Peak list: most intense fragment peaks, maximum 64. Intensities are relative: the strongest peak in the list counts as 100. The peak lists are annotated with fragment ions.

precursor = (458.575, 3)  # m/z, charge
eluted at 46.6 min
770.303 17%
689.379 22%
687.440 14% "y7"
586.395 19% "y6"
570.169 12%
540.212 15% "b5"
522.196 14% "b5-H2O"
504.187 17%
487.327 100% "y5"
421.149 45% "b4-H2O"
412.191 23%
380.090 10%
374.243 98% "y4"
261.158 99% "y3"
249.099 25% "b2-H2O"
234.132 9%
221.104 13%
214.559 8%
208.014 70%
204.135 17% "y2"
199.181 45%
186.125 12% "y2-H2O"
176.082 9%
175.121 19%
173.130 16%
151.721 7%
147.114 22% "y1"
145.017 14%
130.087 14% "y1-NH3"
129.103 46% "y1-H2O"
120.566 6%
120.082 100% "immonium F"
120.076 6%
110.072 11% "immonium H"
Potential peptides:
1. Q(deam)HGDTFTVLLGGK - 0.99
Modified residues: deamidation on Q1 | Molecular formula: C61H96N16O20 | Monoisotopic mass: 1372.6987 Da | Protein match: Cytochrome P450 7B1 (CYP7B1, O75881) | Position in protein: 76-88 | Precursor neutral mass: 1372.703 Da

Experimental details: Material from Homo sapiens was analysed. Protease used: trypsin. Tandem mass spectra were obtained by HCD.